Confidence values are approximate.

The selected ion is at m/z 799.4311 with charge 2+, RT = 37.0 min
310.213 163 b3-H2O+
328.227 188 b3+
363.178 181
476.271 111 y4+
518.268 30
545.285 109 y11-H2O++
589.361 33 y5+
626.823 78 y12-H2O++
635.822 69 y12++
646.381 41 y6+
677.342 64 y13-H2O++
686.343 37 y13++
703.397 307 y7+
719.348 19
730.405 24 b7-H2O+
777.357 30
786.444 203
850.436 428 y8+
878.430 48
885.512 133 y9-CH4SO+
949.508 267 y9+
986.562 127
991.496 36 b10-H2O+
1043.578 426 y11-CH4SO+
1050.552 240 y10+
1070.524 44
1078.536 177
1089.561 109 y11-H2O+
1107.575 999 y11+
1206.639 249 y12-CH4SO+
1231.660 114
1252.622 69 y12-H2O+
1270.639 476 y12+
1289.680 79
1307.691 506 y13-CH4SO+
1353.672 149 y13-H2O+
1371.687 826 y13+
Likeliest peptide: LITYGTVM(+15.99)GGLLSEK - 99%
Mods: oxidation on M8; Formula: C71H120N16O23S; Calculated mass: 1596.8433 Da; Precursor mass error: +2.7 ppm; Bonds covered: 10 of 14; Measured neutral mass: 1596.848 Da

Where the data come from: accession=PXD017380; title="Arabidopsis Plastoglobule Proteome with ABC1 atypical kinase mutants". Taxonomy: Arabidopsis thaliana. Conditions of this sample: strain: Col-0; time: 2.5 weeks growth; medium: soil, 16 hour photoperiod. Protein cleavage by trypsin. The instrument was Q Exactive.